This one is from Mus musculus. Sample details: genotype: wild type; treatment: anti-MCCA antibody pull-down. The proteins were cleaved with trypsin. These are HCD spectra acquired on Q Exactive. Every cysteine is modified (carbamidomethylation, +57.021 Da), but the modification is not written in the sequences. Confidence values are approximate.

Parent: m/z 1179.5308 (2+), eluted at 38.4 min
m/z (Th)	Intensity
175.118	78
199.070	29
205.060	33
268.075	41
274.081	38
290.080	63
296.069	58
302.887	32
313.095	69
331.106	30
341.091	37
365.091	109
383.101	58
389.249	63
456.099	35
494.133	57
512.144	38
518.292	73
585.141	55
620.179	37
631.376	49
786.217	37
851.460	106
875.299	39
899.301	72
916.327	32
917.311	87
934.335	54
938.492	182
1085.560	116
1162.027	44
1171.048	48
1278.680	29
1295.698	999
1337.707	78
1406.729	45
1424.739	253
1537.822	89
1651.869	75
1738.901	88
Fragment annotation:
- y1, 175.118
- y3, 389.249
- y4, 518.292
- y5, 631.376
- y7, 851.460
- y8, 938.492
- y9, 1085.560
- y11, 1295.698
- y12, 1424.739
- y13, 1537.822
- y14, 1651.869
- y15, 1738.901
- b2, 331.106
- b4, 620.179
- b7, 934.335
- y11-NH3, 1278.680
- y12-H2O, 1406.729
- b2-H2O, 313.095
- b7-H2O, 916.327
- b7-NH3, 917.311
- internal CE, 290.080
First choice: (ac)-QCCESNLEPLFSGYIETLR
Certainty: 0.85
Mods: acetylation on the N-terminus; Chemical formula: C101H156N26O35S2; Calculated mass: 2357.0668 Da; Precursor mass error: -8.4 ppm; Matched intensity: 74%; Bond coverage: 13 of 18; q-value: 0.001; Precursor neutral mass: 2357.047 Da; Stretches of unproven order: Q1-C2, C3-E4, P9-L10, G13-Y14, T17-L18